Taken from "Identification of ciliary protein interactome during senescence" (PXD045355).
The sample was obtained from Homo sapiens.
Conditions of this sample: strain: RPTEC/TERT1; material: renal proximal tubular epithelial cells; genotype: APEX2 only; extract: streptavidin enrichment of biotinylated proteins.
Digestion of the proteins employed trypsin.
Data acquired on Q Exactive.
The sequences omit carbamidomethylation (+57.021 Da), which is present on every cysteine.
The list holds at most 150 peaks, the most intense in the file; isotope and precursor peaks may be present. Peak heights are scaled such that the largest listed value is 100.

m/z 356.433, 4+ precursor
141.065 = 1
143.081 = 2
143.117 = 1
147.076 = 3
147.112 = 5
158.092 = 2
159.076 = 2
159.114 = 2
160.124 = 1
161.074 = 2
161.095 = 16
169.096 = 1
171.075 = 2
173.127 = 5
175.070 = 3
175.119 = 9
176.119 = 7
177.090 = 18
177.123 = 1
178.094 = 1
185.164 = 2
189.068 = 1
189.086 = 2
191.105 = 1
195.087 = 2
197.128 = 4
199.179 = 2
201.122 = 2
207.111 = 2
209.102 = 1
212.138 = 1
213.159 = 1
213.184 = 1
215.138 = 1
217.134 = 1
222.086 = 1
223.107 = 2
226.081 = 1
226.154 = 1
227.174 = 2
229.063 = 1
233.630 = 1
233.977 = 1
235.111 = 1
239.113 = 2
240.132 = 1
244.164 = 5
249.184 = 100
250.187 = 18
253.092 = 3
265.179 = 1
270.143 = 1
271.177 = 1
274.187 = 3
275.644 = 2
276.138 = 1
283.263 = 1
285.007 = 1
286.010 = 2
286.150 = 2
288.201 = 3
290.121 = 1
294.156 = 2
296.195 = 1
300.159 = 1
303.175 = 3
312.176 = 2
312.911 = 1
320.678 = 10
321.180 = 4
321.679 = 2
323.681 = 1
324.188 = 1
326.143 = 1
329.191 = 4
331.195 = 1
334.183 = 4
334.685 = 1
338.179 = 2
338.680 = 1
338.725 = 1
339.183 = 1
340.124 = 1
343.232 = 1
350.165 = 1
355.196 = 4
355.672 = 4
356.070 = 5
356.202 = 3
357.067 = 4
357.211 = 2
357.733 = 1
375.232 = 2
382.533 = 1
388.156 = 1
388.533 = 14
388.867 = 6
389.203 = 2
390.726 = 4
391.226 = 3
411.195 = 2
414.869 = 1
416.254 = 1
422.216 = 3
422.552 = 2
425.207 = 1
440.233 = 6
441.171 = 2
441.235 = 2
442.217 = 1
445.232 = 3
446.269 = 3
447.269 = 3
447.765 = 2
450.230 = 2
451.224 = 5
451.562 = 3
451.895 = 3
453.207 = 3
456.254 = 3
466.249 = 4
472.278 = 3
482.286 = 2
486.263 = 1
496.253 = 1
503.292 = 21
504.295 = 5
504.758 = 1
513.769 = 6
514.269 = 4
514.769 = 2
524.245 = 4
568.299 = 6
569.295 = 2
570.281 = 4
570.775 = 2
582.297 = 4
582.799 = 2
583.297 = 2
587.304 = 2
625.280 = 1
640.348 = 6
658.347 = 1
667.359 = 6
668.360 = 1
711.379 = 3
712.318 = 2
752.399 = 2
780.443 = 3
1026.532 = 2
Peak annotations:
- 141.065: b_2-H2O
- 158.092: y_1-NH3
- 159.076: b_2
- 175.119: y_1
- 271.177: y_2-NH3
- 288.201: y_2
- 320.678: y_6++
- 321.180: y_6++ M+1
- 321.679: y_6++ M+2
- 326.143: internal STH
- 340.124: internal HDS
- 350.165: b_11+++
- 375.232: y_3
- 388.533: y_11+++
- 388.867: y_11+++ M+1
- 389.203: y_11+++ M+2
- 422.216: y_12+++
- 422.552: y_12+++ M+1
- 441.171: internal STHD
- 446.269: y_4
- 451.224: y_13+++
- 451.562: y_13+++ M+1
- 451.895: y_13+++ M+2
- 453.207: internal HDSL
- 456.254: y_9++
- 486.263: y_5-NH3
- 503.292: y_5
- 504.295: y_5 M+1
- 504.758: y_10-H2O++
- 513.769: y_10++
- 514.269: y_10++ M+1
- 514.769: y_10++ M+2
- 582.297: y_11++
- 582.799: y_11++ M+1
- 583.297: y_11++ M+2
- 640.348: y_6
- 711.379: y_7
- 712.318: b_7
- 1026.532: y_10
First choice: ASTHDSLAHGASLR
Conf.: 0.99
PTMs: none | Chemical formula: C58H95N21O21 | Explained intensity: 28% | Bonds covered: 12 of 13 | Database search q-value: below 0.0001 | Protein's organism: Homo sapiens | Precursor neutral mass: 1421.703 Da | Order not fixed by the main ion series: S6-L7